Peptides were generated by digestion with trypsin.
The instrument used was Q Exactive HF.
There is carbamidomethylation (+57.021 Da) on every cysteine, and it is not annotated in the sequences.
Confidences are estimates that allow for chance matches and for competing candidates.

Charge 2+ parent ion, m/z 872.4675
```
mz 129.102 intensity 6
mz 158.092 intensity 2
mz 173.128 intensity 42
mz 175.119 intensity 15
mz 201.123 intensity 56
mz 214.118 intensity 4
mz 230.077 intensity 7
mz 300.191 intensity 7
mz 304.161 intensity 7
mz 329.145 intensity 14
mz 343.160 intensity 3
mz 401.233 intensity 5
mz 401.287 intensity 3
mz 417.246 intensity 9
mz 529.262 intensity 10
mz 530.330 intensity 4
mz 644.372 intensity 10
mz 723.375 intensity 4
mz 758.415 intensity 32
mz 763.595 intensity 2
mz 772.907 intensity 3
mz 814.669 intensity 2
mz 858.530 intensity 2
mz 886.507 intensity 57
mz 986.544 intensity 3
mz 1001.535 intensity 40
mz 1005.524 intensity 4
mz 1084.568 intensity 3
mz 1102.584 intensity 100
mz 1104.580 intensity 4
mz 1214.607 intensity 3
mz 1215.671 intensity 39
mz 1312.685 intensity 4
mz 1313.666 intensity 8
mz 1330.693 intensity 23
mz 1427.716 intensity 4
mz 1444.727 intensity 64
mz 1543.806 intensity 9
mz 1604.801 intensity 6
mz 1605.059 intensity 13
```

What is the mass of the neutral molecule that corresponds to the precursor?
It is 1742.920 Da, since (m/z − 1.00728) × 2 gives that value.

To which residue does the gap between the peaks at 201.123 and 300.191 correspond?
The separation is 99.068, consistent with valine (V) at residue mass 99.068.

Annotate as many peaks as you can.
y(1) +R: 175.119
y(2) +E: 304.161
y(3) +L: 417.246
y(4) +L: 530.330
y(5) +N: 644.372
y(6) +N: 758.415
y(7) +K: 886.507
y(8) +D: 1001.535
y(9) +T: 1102.584
y(10) +L: 1215.671
y(11) +D: 1330.693
y(12) +N: 1444.727
y(13) +V: 1543.806
b(2) +SL: 201.123
b(3) +V: 300.191
b(5) +ND: 529.262
b(11): 1214.607
y(1)-NH3: 158.092
y(9)-H2O: 1084.568
y(11)-H2O: 1312.685
y(11)-NH3: 1313.666
y(12)-NH3: 1427.716
a(2): 173.128
internal VN: 214.118
internal ND: 230.077
internal VND: 329.145
internal NDL: 343.160

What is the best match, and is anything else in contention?
SLVNDLTDKNNLLER, 99%

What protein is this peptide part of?
Paramyosin (P06198), residues 402 to 416; it is shared, with other genes numbering 1.

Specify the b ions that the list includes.
b2, b3, b5 and b11.